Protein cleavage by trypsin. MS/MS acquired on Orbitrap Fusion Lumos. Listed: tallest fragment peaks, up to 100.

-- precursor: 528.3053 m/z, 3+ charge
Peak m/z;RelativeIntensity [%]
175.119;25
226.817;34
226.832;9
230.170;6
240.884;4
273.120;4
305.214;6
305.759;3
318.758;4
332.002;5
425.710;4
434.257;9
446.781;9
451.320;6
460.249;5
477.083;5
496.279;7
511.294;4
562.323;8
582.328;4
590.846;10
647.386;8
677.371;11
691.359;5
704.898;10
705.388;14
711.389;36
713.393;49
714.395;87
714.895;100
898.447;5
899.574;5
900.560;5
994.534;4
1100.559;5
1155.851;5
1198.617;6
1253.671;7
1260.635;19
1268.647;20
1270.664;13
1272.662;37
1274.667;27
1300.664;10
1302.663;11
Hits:
- [+304.2071]-EQEK[+304.2071]GLDR, firm, 99%
Modified residues: a TMTpro tag on the N-terminus and a TMTpro tag on K4
Molecular formula: C55[13C]14H117N15[15N]4O22
Mass error: -2.0 ppm
Bond coverage: 7 of 7
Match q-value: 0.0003
Neutral mass: 1581.894 Da
Residues the ladder does not order: none
Ion assignments:
mz,ion
175.119,y1+
273.120,y2-NH3+
305.214,intact tag
434.257,b1+
446.781,y5++
460.249,y4+
511.294,y6++
562.323,b2+
582.328,b5-NH3++
590.846,b5++
647.386,b6++
691.359,b3+
704.898,b7++